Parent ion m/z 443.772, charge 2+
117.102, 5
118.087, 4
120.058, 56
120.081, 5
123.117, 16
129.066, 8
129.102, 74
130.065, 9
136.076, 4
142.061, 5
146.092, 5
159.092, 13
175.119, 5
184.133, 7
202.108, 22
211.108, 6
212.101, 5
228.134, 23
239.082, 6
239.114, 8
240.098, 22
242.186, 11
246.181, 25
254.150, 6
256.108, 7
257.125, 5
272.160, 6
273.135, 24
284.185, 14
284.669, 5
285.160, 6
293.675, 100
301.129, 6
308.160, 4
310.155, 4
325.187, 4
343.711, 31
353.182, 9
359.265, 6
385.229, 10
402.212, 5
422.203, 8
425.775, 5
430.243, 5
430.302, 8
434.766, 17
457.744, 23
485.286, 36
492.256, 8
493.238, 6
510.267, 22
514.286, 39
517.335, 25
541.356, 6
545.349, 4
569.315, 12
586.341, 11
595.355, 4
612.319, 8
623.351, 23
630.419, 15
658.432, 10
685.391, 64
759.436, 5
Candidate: QQLSALKV
How sure: high, 99%
Modifications: none
Molecular formula: C39H71N11O12
Calculated mass: 885.5284 Da
Bond coverage: 6 of 7
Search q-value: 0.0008
Organism: Homo sapiens
Order not fixed by the main ion series: none
Fragment annotation: 118.087 is y1, 246.181 is y2, 359.265 is y3, 430.302 is y4, 517.335 is y5, 630.419 is y6, 257.125 is b2, 385.229 is b7(2+), 239.114 is b2-H2O, 240.098 is b2-NH3, 353.182 is b3-NH3, 510.267 is b5-H2O, 623.351 is b6-H2O, 434.766 is p-H2O(2+), 254.150 is int. LSA-H2O, 272.160 is int. LSA

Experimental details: This one is from Homo sapiens. Recorded for this sample: extract: HLA-I bound peptides (immunoprecipitation). These peptides were analyzed without prior protease digestion. Instrument: Orbitrap Fusion Lumos; fragmentation: HCD.